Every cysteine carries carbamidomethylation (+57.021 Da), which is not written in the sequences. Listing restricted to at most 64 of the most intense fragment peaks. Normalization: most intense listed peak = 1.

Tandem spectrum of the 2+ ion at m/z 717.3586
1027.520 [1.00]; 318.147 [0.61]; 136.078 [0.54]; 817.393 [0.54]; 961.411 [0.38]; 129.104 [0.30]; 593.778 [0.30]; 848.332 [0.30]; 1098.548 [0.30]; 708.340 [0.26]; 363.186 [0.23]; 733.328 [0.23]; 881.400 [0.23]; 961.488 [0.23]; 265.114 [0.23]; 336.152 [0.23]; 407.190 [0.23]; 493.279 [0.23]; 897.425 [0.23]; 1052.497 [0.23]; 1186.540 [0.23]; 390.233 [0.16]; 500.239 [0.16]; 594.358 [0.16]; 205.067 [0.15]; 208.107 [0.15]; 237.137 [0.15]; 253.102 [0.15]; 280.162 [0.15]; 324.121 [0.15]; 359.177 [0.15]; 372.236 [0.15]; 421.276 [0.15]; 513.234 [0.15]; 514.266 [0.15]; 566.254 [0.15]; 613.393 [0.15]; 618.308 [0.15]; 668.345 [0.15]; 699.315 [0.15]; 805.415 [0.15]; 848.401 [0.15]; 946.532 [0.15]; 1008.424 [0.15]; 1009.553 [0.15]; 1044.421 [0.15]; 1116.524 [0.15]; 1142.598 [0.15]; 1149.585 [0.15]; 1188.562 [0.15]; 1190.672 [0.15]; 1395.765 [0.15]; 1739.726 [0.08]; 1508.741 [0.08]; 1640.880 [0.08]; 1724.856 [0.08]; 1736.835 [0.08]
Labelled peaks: 363.19 -> y3, 500.24 -> y4, 817.39 -> y7, 1027.52 -> y9, 514.27 -> y9(2+), 1098.55 -> y10, 336.15 -> b3, 407.19 -> b4, 318.15 -> b3-H2O, 708.34 -> p-H2O(2+), 136.08 -> immonium Y
Likeliest peptide: ATYAPLSVMHSEK
Estimated probability: 0.90
Modified residues: none
Chemical formula: C63H100N16O20S
Calculated mass: 1432.7021 Da
Share of listed intensity explained: 35%
Bonds covered: 5 of 12
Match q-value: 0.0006
Measured neutral mass: 1432.703 Da
Stretches of unproven order: A1-Y3, P5-L6, S7-M9, S11-K13

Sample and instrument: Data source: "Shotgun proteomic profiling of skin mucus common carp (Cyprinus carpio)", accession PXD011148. Sample: Cyprinus carpio. Sample conditions: material: skin mucus; treatment: non-exposed control; group: non-exposed control. The proteins underwent trypsin digestion. The spectra were recorded on TripleTOF 5600.